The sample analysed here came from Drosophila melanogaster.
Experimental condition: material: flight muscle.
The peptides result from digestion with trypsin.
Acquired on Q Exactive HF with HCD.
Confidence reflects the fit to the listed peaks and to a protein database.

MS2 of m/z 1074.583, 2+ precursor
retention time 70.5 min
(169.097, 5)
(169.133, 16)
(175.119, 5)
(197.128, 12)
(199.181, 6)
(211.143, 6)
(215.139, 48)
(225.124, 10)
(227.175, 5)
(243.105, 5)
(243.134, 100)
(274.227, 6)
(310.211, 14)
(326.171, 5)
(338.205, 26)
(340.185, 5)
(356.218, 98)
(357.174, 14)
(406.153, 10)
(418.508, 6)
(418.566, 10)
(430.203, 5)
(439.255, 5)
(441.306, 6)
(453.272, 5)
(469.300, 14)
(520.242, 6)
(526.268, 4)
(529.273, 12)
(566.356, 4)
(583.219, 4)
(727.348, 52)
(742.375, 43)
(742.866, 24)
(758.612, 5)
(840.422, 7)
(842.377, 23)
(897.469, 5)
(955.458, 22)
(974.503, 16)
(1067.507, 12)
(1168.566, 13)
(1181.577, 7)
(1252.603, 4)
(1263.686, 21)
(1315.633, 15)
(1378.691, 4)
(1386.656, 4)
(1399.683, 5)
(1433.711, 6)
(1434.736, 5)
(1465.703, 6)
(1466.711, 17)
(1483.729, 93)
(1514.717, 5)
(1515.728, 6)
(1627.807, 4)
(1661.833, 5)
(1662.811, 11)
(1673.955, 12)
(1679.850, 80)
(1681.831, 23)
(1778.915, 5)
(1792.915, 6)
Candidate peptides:
  EIILPVPAFNVIN(+0.98)GGSHAGNK | 99%
Molecular formula: C97H154N26O29
Calculated monoisotopic mass: 2147.1375 Da
Source protein: Enolase (Eno, P15007)
Residues: 209-229
Species: Drosophila melanogaster
Precursor neutral mass: 2147.151 Da
Annotation: 243.134 (b2+), 356.218 (b3+), 1483.729 (y15+), 1679.850 (y17+), 727.348 (y8+), 215.139 (a2+), 742.375 (y15++), 338.205 (b3-H2O+), 842.377 (y9+), 955.458 (y10+), 1466.711 (y15-NH3+), 169.133 (int(PV-CO)), 1315.633 (y13+), 310.211 (int(LPV)), 469.300 (b4+), 1168.566 (y12+), 529.273 (int(PAFNV)), 197.128 (int(PV)), 1662.811 (y17-NH3+), 225.124 (b2-H2O+), 840.422 (y17++), 1792.915 (y18+), 211.143 (int(LP)), 1465.703 (y15-H2O+), 441.306 (a4+), 199.181 (int(II-CO)), 227.175 (int(II)), 1661.833 (y17-H2O+), 169.097 (int(PA)), 526.268 (y5+), 566.356 (b5+), 1386.656 (y14+)